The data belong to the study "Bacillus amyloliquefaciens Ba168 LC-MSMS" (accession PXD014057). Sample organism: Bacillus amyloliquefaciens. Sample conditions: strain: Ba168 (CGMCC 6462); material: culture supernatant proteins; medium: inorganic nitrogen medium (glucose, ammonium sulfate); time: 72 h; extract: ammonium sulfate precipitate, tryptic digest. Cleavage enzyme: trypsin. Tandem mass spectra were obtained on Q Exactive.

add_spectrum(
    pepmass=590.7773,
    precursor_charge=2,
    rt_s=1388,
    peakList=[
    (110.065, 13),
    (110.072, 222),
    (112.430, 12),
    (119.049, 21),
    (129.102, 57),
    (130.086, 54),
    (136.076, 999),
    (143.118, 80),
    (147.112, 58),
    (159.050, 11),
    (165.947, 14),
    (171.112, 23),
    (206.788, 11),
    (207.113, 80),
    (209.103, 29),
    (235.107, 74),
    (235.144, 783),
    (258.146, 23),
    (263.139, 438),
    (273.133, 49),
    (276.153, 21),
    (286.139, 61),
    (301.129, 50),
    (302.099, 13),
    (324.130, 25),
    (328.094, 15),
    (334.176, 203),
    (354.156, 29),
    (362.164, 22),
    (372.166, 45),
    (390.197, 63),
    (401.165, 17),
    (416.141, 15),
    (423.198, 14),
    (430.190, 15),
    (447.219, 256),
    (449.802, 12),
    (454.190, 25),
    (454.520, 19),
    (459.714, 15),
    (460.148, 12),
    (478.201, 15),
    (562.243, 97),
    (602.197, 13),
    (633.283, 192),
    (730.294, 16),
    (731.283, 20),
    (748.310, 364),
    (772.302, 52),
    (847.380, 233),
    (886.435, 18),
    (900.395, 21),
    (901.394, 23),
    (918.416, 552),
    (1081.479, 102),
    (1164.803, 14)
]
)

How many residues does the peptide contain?
The peptide has 11 residues.

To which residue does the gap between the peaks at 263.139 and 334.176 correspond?
Here the gap is 71.037, a match for alanine (A) with its residue mass of 71.037.

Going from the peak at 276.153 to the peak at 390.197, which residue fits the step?
The residue matching the gap of 114.044 is asparagine (N), residue mass 114.043.

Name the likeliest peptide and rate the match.
1. VYAVDADGNEK (confidence 99%)

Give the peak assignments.
129.102 y1-H2O, 130.086 y1-NH3, 136.076 imm. Y, 143.118 AV-CO internal, 147.112 y1, 171.112 AV internal, 207.113 YA-CO internal, 235.107 YA internal, 235.144 a2, 258.146 y2-H2O, 263.139 b2, 276.153 y2, 286.139 AVD internal, 302.099 DAD internal, 334.176 b3, 390.197 y3, 401.165 VDAD internal, 416.141 DGNE internal, 430.190 y4-NH3, 447.219 y4, 459.714 y9^2, 562.243 y5, 633.283 y6, 730.294 y7-H2O, 731.283 y7-NH3, 748.310 y7, 847.380 y8, 901.394 y9-NH3, 918.416 y9, 1081.479 y10

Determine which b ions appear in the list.
b2 and b3.

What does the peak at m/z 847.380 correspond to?
m/z 847.380 is due to y8, that is, the last 8 residues (VDADGNEK), charge 1+.

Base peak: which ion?
The peak at m/z 136.076 comes from imm. Y, that is, the immonium ion of tyrosine.

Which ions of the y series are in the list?
y1, y2, y3, y4, y5, y6, y7, y8, y9 and y10.